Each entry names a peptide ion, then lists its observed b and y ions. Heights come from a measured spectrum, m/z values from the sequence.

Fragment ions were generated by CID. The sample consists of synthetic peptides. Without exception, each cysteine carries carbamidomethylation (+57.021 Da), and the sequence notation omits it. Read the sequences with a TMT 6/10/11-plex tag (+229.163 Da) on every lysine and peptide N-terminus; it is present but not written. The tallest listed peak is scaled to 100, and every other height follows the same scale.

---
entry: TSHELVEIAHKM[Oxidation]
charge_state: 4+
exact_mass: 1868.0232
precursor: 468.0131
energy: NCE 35
masses: [342.679, 593.347, 536.805, 657.868, 278.158, 487.271, 399.221, 555.309, 418.250, 513.277, 422.749, 449.580, 448.756, 366.207, 523.311, 330.689, 569.819, 605.337, 660.370, 331.218, 438.914, 568.666, 684.351, 395.900, 484.601, 731.407, 358.206, 797.435]
heights: [100, 96, 80, 47, 39, 36, 31, 31, 19, 19, 18, 17, 15, 11, 11, 8, 8, 8, 7, 5, 5, 5, 5, 4, 4, 4, 3, 1]
assignment: ["b4 2+", "y8 2+", "y7 2+", "y9 2+", "b3 2+", "y6 2+", "b5 2+", "b3", "b2", "b7 2+", "y5 2+", "b10 3+", "b6 2+", "y4 2+", "y2", "y3 2+", "b8 2+", "b9 2+", "y3", "b1", "y9 3+", "b11 3+", "b4", "y8 3+", "y10 3+", "y4", "y7 3+", "b5"]

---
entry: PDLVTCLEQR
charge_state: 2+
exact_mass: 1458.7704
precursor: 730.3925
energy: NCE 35
masses: [1018.535, 442.250, 1157.607, 303.178, 654.402, 555.334, 806.383, 905.451, 1028.565, 915.481, 1285.666, 755.450, 705.335, 1133.562, 545.304, 403.695, 432.220, 327.223]
heights: [100, 93, 56, 33, 32, 28, 26, 21, 18, 17, 12, 8, 6, 6, 4, 3, 2, 1]
assignment: ["y8", "b2", "b8", "y2", "b4", "b3", "y6", "y7", "b7", "b6", "b9", "b5", "y5", "y9", "y4", "y6 2+", "y3", "b1"]

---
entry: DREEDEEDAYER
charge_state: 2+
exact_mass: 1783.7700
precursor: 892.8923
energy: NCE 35
masses: [874.410, 538.262, 911.374, 1247.522, 720.797, 653.289, 1026.401, 1610.666, 782.332, 759.383, 1132.496, 805.836, 1003.453, 1284.486, 624.265, 630.341, 1155.444, 345.197, 501.298, 1440.587, 659.783, 741.315, 467.225, 1318.560, 1481.623]
heights: [100, 85, 75, 75, 52, 17, 15, 15, 13, 12, 12, 9, 9, 8, 6, 6, 6, 5, 4, 4, 3, 3, 2, 2, 2]
assignment: ["b5", "y4", "y7", "b8", "y11 2+", "y5", "y8", "b11", "y6", "b4", "b7", "b11 2+", "b6", "y10", "b8 2+", "b3", "y9", "b1", "b2", "y11", "b9 2+", "b10 2+", "y3", "b9", "b10"]

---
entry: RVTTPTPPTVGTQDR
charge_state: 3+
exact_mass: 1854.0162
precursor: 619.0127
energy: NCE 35
masses: [485.340, 840.960, 885.536, 873.442, 576.274, 970.495, 443.271, 437.225, 776.390, 675.342, 590.848, 491.798, 344.221, 540.324, 640.382, 668.893, 687.435, 783.446, 519.252, 586.387, 719.417, 1168.596, 175.119, 386.271, 392.748, 418.204, 584.801, 784.488, 1071.543]
heights: [100, 65, 51, 48, 26, 26, 20, 16, 16, 13, 12, 7, 6, 6, 5, 4, 4, 4, 3, 3, 3, 3, 2, 2, 2, 1, 1, 1, 1]
assignment: ["b2", "b14 2+", "b6", "y8", "y5", "y9", "b6 2+", "y8 2+", "y7", "y6", "b9 2+", "b7 2+", "b4 2+", "b8 2+", "b10 2+", "b11 2+", "b4", "b13 2+", "y4", "b3", "b12 2+", "y11", "y1", "b1", "b5 2+", "y3", "y11 2+", "b5", "y10"]

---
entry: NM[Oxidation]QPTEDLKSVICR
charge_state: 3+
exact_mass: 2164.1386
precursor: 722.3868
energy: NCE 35
masses: [552.842, 1061.477, 610.355, 716.360, 773.927, 859.463, 996.021]
heights: [100, 25, 12, 12, 12, 12, 12]
assignment: ["y7 2+", "b7", "y8 2+", "b4", "y11 2+", "b11 2+", "b13 2+"]

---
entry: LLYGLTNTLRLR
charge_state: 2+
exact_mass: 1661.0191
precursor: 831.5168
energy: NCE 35
masses: [744.461, 789.507, 456.338, 687.919, 1487.915, 619.402, 343.254, 676.423, 1206.695, 772.479, 1043.632, 1374.831, 658.436, 873.526, 1319.779, 1004.598, 288.203, 660.393, 557.388, 890.555, 1105.646, 603.851, 986.611, 1218.729, 444.304]
heights: [100, 79, 74, 66, 61, 58, 55, 45, 37, 34, 34, 32, 26, 24, 21, 18, 16, 16, 13, 13, 13, 11, 8, 8, 3]
assignment: ["b11 2+", "b5", "b2", "b10 2+", "b11", "b3", "b1", "b4", "y10", "y6", "y9", "b10", "y5", "y7", "y11", "b7", "y2", "y11 2+", "y4", "b6", "b8", "y10 2+", "y8", "b9", "y3"]